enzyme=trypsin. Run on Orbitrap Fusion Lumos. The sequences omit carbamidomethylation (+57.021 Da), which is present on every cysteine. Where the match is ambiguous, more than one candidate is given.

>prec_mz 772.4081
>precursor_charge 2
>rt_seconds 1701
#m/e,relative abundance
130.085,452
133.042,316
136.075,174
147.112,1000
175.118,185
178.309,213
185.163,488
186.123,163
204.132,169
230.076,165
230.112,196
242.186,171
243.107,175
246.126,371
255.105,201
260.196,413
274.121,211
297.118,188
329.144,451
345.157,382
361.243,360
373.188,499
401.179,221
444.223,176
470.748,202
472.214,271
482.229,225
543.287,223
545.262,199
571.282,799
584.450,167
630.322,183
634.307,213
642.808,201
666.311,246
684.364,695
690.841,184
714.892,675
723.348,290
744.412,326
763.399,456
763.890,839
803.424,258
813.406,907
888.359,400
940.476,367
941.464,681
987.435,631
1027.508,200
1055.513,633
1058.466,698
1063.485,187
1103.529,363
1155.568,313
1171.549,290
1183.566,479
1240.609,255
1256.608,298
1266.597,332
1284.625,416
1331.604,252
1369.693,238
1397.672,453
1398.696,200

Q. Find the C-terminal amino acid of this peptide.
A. K = lysine.

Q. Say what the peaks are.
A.
147.112  y1 +K
260.196  y2 +L
361.243  y3 +T
714.892  y12++
401.179  b3 +DRE
472.214  b4 +A
684.364  b6 +IV
813.406  b7 +E
941.464  b8 +Q
1055.513  b9 +N
1183.566  b10 +Q
1284.625  b11 +T
642.808  b11++
130.085  y1-NH3
242.186  y2-H2O
255.105  b2-NH3
1266.597  b11-H2O
690.841  b12-NH3++
1027.508  a9
1155.568  a10
763.399  prec-H2O++
763.890  prec-NH3++
230.112  internal QT
243.107  internal QN

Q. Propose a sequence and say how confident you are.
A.
#1 DREAIVEQNQTLK: 95%

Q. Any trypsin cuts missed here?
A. The number of missed sites is 1: after R2.

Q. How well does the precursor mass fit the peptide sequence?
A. Referenced to the computed m/z of 772.4074, the error is +0.9 ppm.

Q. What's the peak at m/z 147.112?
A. At m/z 147.112: y1, corresponding to the last residue (K), charge 1+.